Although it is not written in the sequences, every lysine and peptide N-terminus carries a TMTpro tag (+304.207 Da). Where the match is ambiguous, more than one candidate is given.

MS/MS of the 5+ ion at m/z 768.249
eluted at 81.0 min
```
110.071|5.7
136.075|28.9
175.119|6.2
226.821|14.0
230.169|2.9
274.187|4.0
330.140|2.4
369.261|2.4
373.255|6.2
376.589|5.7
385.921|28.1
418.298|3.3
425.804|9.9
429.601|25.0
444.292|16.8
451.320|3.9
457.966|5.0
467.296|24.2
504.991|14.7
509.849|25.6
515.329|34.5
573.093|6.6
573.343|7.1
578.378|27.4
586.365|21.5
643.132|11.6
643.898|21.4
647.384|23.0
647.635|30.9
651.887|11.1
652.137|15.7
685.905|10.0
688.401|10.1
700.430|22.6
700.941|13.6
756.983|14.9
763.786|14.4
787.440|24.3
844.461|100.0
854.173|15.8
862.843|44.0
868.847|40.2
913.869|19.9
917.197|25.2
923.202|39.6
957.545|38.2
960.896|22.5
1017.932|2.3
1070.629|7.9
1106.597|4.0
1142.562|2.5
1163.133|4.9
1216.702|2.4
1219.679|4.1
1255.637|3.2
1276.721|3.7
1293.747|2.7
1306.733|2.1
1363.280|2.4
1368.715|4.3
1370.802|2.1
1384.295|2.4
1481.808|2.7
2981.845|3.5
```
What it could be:
1. KIPAHMIIIASHRPDITTYLLGSNAAAVVR	0.99
Modified residues: only the fixed ones
Elemental formula: C161[13C]14H292N44[15N]4O45S
Cleavages seen: 20 of 29
Neutral mass: 3836.209 Da
Fragment ions: y1 +R at 175.119, y2 +V at 274.187, y3 +V at 373.255, y4 +A at 444.292, y5 +A at 515.329, y6 +A at 586.365, y8 +SN at 787.440, y9 +G at 844.461, y10 +L at 957.545, y11 +L at 1070.629, y21++ at 1106.597, y22++ +I at 1163.133, y23++ +I at 1219.679, b1++ +K at 369.261, b2++ +I at 425.804, b4++ +PA at 509.849, b5++ +H at 578.378, b5+++ at 385.921, b6++ +M at 643.898, b6+++ at 429.601, b7+++ +I at 467.296, b8++ +I at 756.983, b8+++ at 504.991, b15+++ at 763.786, b18+++ +ITT at 868.847, b19++ +Y at 1384.295, b19+++ at 923.202, b20+++ +L at 960.896, internal GSNA at 330.140, Imm-H at 110.071, Imm-Y at 136.075

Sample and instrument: Proteins were subjected to digestion with trypsin. The data come from Orbitrap Fusion Lumos.